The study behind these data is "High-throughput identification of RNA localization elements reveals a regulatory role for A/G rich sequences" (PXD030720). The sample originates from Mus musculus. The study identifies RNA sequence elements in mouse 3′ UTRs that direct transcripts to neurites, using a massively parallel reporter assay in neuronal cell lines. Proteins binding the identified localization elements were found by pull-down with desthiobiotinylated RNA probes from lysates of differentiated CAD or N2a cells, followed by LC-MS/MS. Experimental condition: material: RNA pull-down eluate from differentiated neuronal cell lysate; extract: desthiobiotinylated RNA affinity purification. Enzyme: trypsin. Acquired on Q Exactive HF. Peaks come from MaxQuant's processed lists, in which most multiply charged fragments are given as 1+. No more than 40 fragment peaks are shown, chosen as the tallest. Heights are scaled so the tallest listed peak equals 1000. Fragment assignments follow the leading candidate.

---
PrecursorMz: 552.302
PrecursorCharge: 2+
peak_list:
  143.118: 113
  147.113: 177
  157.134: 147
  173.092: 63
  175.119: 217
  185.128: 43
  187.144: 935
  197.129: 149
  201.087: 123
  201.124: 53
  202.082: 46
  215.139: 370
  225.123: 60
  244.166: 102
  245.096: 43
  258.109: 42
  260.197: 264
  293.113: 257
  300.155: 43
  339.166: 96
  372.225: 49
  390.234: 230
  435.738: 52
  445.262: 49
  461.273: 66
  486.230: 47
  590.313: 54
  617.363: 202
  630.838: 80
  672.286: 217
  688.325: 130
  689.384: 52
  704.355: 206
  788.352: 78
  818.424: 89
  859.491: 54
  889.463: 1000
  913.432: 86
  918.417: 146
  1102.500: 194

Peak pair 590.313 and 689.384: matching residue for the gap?
With a residue mass of 99.068, valine (V) matches the gap of 99.071.

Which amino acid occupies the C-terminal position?
K = lysine.

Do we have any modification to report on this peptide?
No, there is none to report.

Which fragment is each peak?
147.113 = y1+ +K | 461.273 = y5+ | 590.313 = y6+ +E | 689.384 = y7+ +V | 818.424 = y8+ +E | 889.463 = y9+ +A | 215.139 = b2+ +TI | 197.129 = b2-H2O+ | 187.144 = a2+ | 157.134 = int IA-CO | 173.092 = int AE-CO | 185.128 = int IA | 201.087 = int AE | 300.155 = int AEV

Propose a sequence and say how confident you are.
TIAEVEGTGVK (prob. 0.99)

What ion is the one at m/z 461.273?
The peak at m/z 461.273 comes from y5+, that is, the last 5 residues (GTGVK), charge 1+.

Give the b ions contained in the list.
b2.